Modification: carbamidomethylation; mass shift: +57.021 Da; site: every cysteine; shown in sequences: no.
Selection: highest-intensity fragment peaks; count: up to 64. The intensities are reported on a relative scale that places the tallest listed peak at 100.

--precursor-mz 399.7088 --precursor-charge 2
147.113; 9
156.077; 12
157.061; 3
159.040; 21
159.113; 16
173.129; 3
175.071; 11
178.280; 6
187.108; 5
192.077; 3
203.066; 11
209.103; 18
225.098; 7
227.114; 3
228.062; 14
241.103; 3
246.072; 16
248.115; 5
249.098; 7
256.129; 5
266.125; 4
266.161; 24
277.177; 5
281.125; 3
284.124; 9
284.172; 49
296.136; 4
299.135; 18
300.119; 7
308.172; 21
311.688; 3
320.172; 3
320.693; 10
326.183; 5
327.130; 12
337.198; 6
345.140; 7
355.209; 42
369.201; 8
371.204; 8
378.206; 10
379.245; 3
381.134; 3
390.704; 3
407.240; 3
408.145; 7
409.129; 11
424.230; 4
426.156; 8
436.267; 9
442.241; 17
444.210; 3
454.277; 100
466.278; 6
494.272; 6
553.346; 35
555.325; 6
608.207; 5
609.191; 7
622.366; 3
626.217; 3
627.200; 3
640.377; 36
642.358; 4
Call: (carb)-DSVVAHK
Probability: 0.90
Elemental formula: C33H55N11O12 | Monoisotopic mass: 797.4032 Da | Precursor error: -0.1 ppm | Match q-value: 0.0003 | Neutral mass: 797.403 Da | Order taken from the database: none
Annotated peaks: 147.113: y1 +K; 284.172: y2 +H; 355.209: y3 +A; 454.277: y4 +V; 553.346: y5 +V; 277.177: y5++; 640.377: y6 +S; 320.693: y6++; 159.040: b1 +(carb)-D; 246.072: b2 +S; 345.140: b3 +V; 444.210: b4 +V; 266.161: y2-H2O; 337.198: y3-H2O; 436.267: y4-H2O; 622.366: y6-H2O; 311.688: y6-H2O++; 228.062: b2-H2O; 327.130: b3-H2O; 390.704: parent-H2O++; 159.113: int(SV-CO); 187.108: int(SV); 209.103: int(AH); 308.172: int(VAH); 407.240: int(VVAH)

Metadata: The study's record names Homo sapiens and Mus musculus. Recorded for this sample: genotype: JMJD5 catalytically dead mutant. Digestion enzyme: trypsin. Fragmentation was carried out by HCD, with Orbitrap Fusion Lumos as the instrument.